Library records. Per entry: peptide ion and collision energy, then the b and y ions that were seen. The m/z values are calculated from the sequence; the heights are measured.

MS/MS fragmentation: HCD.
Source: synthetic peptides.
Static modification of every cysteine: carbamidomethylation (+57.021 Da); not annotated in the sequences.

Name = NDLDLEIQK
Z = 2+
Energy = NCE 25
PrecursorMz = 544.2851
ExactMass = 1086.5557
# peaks
147.113(16%) (y_1)
230.077(94%) (b_2)
259.153(1%) (y_4++)
275.171(16%) (y_2)
315.695(1%) (y_5++)
343.161(39%) (b_3)
373.208(1%) (y_6++)
388.255(17%) (y_3)
429.750(4%) (y_7++)
458.188(14%) (b_4)
487.264(1%) (y_8++)
517.298(24%) (y_4)
571.272(3%) (b_5)
630.382(36%) (y_5)
700.315(4%) (b_6)
745.409(100%) (y_6)
813.399(2%) (b_7)
858.493(70%) (y_7)
941.457(1%) (b_8)
973.520(12%) (y_8)

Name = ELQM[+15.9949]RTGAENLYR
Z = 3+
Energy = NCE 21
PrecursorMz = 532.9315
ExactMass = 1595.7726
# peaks
175.119(7%) (y_1)
243.134(14%) (b_2)
283.158(7%) (y_4++)
338.182(29%) (y_2)
347.680(7%) (y_5++)
371.193(3%) (b_3)
383.198(7%) (y_6++)
388.192(2%) (b_6++)
411.709(4%) (y_7++)
451.266(16%) (y_3)
452.221(51%) (b_8++)
462.233(4%) (y_8++)
516.743(5%) (b_9++)
540.283(46%) (y_9++)
565.309(46%) (y_4)
573.764(2%) (b_10++)
613.801(85%) (y_10++)
630.306(4%) (b_11++)
677.830(100%) (y_11++)
694.352(36%) (y_5)
734.372(3%) (y_12++)
765.389(13%) (y_6)
822.410(18%) (y_7)
923.458(7%) (y_8)

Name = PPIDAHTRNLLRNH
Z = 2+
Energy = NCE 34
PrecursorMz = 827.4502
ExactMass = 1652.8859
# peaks
156.077(25%) (y_1)
195.113(3%) (b_2)
270.120(9%) (y_2)
308.197(4%) (b_3)
423.224(27%) (b_4)
426.221(3%) (y_3)
494.261(6%) (b_5)
512.294(7%) (y_8++)
539.305(16%) (y_4)
558.301(4%) (b_10++)
616.342(100%) (y_10++)
631.320(6%) (b_6)
652.389(4%) (y_5)
692.894(27%) (b_12++)
749.916(30%) (b_13++)
766.432(8%) (y_6)
778.924(15%) (y_13++)
888.469(4%) (b_8)
1002.512(4%) (b_9)
1228.680(4%) (b_11)

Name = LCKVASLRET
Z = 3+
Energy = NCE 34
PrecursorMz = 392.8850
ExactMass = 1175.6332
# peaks
120.066(5%) (y_1)
249.108(1%) (y_2)
274.122(12%) (b_2)
402.217(2%) (b_3)
405.209(20%) (y_3)
452.267(9%) (y_8++)
501.285(6%) (b_4)
518.293(25%) (y_4)
532.282(13%) (y_9++)
572.323(1%) (b_5)
605.325(62%) (y_5)
659.354(4%) (b_6)
676.362(100%) (y_6)
775.431(88%) (y_7)
903.526(3%) (y_8)